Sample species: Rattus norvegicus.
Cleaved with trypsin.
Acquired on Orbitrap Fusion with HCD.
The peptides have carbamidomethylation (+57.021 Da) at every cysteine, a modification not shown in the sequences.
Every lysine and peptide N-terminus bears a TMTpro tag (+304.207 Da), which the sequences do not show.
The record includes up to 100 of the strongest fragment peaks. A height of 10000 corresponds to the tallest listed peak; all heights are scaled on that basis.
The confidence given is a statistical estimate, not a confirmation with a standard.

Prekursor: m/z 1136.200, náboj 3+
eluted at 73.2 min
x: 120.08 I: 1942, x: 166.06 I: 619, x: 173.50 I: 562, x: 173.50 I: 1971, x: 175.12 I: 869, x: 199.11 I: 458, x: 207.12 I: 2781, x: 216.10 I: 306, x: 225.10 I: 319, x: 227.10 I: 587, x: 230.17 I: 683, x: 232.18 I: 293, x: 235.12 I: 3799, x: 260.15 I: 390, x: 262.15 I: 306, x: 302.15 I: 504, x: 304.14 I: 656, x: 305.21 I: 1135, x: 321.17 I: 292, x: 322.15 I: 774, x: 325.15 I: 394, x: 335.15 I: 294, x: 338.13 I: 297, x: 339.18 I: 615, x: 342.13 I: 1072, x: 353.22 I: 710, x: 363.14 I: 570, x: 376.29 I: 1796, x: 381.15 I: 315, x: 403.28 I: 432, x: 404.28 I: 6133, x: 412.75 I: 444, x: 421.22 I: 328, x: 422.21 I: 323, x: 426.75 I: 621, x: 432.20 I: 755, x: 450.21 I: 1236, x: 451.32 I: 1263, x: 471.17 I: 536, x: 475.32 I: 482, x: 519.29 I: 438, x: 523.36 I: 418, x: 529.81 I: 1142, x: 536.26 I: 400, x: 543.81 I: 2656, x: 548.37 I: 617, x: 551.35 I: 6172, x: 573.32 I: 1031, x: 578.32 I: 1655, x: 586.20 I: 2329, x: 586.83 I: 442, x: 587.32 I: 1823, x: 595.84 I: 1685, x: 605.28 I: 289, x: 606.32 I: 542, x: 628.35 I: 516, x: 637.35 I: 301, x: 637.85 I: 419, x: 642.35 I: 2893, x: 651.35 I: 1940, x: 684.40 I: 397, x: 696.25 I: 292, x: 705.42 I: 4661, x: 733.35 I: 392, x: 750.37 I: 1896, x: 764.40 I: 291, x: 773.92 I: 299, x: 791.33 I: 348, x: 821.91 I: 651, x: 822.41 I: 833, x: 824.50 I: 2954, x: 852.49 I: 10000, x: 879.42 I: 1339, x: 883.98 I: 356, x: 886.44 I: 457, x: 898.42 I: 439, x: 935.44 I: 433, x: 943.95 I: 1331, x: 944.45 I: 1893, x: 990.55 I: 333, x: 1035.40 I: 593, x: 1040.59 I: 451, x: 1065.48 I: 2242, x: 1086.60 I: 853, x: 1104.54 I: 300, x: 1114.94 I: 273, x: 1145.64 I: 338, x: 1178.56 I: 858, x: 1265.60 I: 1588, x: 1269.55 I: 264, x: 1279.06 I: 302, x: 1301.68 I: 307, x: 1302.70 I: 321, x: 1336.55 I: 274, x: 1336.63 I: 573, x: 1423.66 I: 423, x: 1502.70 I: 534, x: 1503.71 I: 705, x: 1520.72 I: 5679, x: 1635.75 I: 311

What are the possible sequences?
VFPGFPHSQPEDEDPSASLGEEGSSGSLSR
Confidence in the match: 0.99

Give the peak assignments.
175.12 = y1; 262.15 = y2; 519.29 = y5; 260.15 = y5²⁺; 606.32 = y6; 750.37 = y8; 879.42 = y9; 1065.48 = y11; 1178.56 = y12; 1265.60 = y13; 1336.63 = y14; 1423.66 = y15; 1520.72 = y16; 1635.75 = y17; 404.28 = b1; 551.35 = b2; 705.42 = b4; 852.49 = b5; 1086.60 = b7; 543.81 = b7²⁺; 587.32 = b8²⁺; 1301.68 = b9; 651.35 = b9²⁺; 764.40 = b11²⁺; 821.91 = b12²⁺; 886.44 = b13²⁺; 943.95 = b14²⁺; 733.35 = y8-NH3; 1502.70 = y16-H2O; 1269.55 = y25-NH3²⁺; 578.32 = b8-H2O²⁺; 642.35 = b9-H2O²⁺; 935.44 = b14-NH3²⁺; 376.29 = a1; 523.36 = a2; 824.50 = a5; 199.11 = internal PE-CO; 207.12 = internal PH-CO; 216.10 = internal SQ; 225.10 = internal HS; 227.10 = internal PE; 235.12 = internal PH; 302.15 = internal FPG; 304.14 = internal PHS-H2O; 322.15 = internal PHS; 342.13 = internal PED; 450.21 = internal PHSQ; 471.17 = internal PEDE; 536.26 = internal PGFPH; 586.20 = internal PEDED; 120.08 = F immonium; 305.21 = whole tag; 822.41 = b12²⁺ 13C; 944.45 = b14²⁺ 13C; 1503.71 = y16-H2O 13C

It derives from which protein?
Myosin phosphatase Rho interacting protein (Mprip, A0A0G2JUR5), residues 1256 to 1285.

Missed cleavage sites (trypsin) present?
No site was missed.

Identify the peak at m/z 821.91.
Identity of m/z 821.91: b12²⁺ - the first 12 residues (VFPGFPHSQPED), charge 2+.